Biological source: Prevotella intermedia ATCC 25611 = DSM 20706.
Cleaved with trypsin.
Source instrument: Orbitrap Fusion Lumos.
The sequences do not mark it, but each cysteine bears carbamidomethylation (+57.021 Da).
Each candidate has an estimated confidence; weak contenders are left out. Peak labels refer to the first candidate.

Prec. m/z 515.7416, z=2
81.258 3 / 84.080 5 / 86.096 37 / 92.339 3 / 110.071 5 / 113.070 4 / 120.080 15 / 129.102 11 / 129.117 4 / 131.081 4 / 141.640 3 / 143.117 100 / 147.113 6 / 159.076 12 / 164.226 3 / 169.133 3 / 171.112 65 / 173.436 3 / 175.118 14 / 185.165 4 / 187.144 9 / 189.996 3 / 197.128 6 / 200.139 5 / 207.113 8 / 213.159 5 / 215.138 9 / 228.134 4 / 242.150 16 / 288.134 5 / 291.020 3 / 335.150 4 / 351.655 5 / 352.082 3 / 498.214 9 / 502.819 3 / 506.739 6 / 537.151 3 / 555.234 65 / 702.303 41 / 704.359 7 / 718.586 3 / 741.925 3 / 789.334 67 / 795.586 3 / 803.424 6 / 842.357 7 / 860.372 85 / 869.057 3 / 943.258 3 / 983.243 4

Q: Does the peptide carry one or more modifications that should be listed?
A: No, none.

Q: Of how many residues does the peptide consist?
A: A total of 9 residues.

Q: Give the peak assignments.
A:
| m/z | ion |
|---|---|
| 143.117 | a2 |
| 860.372 | y7 |
| 789.334 | y6 |
| 555.234 | y4 |
| 171.112 | b2 |
| 702.303 | y5 |
| 86.096 | Imm-L/I |
| 242.150 | b3 |
| 120.080 | Imm-F |
| 175.118 | y1 |
| 159.076 | internal AS |
| 498.214 | y3 |
| 842.357 | y7-H2O |
| 506.739 | p-H2O++ |
| 351.655 | y5++ |
| 335.150 | y2 |
| 131.081 | internal AS-CO |

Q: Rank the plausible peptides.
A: GIASFGYCR
Certainty: 99%

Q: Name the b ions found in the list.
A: b2 and b3.